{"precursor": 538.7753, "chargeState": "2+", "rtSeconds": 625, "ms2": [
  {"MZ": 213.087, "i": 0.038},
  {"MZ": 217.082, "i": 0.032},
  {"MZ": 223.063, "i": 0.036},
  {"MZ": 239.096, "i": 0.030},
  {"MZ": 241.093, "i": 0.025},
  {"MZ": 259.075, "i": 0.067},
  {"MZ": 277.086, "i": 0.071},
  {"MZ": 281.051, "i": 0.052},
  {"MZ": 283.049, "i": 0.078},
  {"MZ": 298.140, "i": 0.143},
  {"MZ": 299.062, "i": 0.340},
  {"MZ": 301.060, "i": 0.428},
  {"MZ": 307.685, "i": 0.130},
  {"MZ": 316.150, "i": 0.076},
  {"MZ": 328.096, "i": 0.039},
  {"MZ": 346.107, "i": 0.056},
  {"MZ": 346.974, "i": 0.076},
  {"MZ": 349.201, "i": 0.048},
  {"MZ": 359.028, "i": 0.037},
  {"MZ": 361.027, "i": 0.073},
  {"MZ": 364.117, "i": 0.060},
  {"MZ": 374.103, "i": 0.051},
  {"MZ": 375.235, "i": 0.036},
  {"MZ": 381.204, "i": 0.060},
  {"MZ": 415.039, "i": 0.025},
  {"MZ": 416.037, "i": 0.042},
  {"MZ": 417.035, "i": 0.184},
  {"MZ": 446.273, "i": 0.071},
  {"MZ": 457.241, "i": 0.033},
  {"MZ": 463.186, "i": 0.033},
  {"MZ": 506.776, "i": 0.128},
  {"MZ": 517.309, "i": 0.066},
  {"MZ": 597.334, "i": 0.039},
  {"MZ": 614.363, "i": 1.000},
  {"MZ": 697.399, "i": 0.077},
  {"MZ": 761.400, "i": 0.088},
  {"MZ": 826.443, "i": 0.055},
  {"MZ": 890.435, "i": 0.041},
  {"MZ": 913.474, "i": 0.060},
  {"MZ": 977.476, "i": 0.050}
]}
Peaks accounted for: SE internal 217.082, EM[Oxidation]-H2O internal 259.075, EM[Oxidation] internal 277.086, b3-H2O 298.140, y5(2+) 307.685, b3 316.150, SEM[Oxidation]-H2O internal 346.107, y6-CH4SO(2+) 349.201, SEM[Oxidation] internal 364.117, y2 375.235, y6(2+) 381.204, y3 446.273, b4 463.186, precursor-CH4SO(2+) 506.776, y4 517.309, y5-NH3 597.334, y5 614.363, y6-CH4SO 697.399, y6 761.400, y7-CH4SO 826.443, y7 890.435, y8-CH4SO 913.474, y8 977.476
Likeliest peptide: VSEM[Oxidation]PAAK[Lactyl]R - moderate
Neutral mass: 1075.536 Da

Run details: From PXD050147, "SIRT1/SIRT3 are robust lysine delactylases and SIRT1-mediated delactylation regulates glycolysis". organism=Homo sapiens. The sample: strain: HepG2; material: cells; health: hepatoblastoma; genotype: SIRT1 knockout; extract: lysine lactylation peptide enrichment (pan anti-Kla). The protease here was trypsin. Spectra were recorded on Q Exactive HF using HCD fragmentation.